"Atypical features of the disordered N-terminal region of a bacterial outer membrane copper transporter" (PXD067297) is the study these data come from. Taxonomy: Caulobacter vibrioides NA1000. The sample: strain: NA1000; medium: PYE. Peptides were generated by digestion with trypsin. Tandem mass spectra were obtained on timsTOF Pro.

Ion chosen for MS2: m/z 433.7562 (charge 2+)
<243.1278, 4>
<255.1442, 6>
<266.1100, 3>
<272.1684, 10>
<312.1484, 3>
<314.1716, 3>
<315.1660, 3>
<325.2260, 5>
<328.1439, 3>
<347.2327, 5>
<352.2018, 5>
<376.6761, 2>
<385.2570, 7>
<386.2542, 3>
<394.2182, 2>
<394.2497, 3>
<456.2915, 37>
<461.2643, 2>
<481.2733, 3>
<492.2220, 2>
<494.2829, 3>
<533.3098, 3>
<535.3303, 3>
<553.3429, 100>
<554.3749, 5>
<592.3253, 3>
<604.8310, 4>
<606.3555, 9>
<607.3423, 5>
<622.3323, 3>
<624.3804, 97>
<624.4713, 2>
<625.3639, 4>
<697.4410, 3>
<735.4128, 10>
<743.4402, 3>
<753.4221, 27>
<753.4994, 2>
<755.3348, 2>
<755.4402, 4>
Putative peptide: LEAPALPR - 99%
Modifications: none
Precursor mass error: -5.0 ppm
Explained intensity: 74%
Source protein: Lipoprotein (CCNA_02747, A0A0H3CD03)
Residues: 183-190
Precursor neutral mass: 865.498 Da
Peptide ends: one end was not made by the enzyme
Assigned peaks: 272.1684: y(2), 385.2570: y(3), 456.2915: y(4), 553.3429: y(5), 624.3804: y(6), 753.4221: y(7), 314.1716: b(3), 255.1442: y(2)-NH3, 735.4128: y(7)-H2O